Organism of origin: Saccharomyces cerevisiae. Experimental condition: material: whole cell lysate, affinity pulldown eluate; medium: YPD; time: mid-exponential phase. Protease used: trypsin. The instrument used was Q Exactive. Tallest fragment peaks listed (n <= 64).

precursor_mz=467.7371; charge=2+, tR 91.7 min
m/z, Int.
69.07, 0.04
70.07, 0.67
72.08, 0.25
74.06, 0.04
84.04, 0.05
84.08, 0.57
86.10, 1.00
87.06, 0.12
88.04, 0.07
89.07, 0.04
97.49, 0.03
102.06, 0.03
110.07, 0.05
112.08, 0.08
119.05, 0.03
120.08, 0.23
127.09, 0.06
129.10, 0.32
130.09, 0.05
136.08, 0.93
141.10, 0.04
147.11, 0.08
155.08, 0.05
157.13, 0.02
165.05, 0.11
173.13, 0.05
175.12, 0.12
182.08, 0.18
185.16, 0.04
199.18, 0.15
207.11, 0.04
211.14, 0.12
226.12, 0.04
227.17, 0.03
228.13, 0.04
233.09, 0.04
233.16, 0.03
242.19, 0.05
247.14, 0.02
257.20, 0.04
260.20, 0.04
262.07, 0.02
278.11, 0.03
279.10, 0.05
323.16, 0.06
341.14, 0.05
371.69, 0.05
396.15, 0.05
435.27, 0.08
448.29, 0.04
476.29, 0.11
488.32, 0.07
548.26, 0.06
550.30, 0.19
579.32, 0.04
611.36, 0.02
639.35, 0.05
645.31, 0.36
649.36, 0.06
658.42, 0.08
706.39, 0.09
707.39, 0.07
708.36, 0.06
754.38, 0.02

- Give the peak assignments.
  {"y1 +Y": 182.08, "b2 +KL": 242.19, "b4 +SF": 476.29, "b5 +Y": 639.35, "y2-H2O": 278.11, "y2-NH3": 279.10, "a4": 448.29, "a5": 611.36, "imm. K-NH3": 84.08, "imm. L/I": 86.10, "imm. N": 87.06, "imm. F": 120.08, "imm. Y": 136.08}

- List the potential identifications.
  KLSFYNY
Confidence in the match: highly likely, 95%